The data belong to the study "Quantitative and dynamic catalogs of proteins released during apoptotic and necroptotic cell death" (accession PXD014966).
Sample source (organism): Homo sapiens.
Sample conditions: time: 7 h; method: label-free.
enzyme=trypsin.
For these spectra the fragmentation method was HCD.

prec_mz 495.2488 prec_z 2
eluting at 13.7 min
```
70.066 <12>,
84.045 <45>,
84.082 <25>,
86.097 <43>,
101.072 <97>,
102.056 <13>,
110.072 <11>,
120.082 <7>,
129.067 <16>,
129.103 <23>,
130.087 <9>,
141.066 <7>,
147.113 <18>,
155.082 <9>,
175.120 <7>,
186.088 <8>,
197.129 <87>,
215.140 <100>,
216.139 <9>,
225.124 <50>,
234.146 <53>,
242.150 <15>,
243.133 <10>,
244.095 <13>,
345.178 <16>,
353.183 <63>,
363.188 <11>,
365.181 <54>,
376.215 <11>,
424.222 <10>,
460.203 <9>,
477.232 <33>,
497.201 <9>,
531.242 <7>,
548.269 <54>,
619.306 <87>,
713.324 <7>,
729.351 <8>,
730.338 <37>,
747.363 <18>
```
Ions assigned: 147.113 [y1], 234.146 [y2], 363.188 [y3], 477.232 [y4], 548.269 [y5], 619.306 [y6], 747.363 [y7], 243.133 [b2], 129.103 [y1-H2O], 130.087 [y1-NH3], 345.178 [y3-H2O], 460.203 [y4-NH3], 531.242 [y5-NH3], 729.351 [y7-H2O], 730.338 [y7-NH3], 365.181 [y7-H2O(2+)], 225.124 [b2-H2O], 353.183 [b3-H2O], 424.222 [b4-H2O], 102.056 [a1], 215.140 [a2], 186.088 [int(AN)], 242.150 [int(LQ)], 244.095 [int(NE)], 84.045 [imm(E-H2O)], 84.082 [imm(K-NH3)], 86.097 [imm(L/I)], 101.072 [imm(Q)]
Putative peptide: ELQAANESK
Match probability: 0.99
Next best: none close
Mods: none
Elemental formula: C40H68N12O17
Monoisotopic mass: 988.4825 Da
Backbone bonds with an ion: 7 of 8
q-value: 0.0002
Observed mass: 988.483 Da
Residues whose order the peaks leave open: E1-L2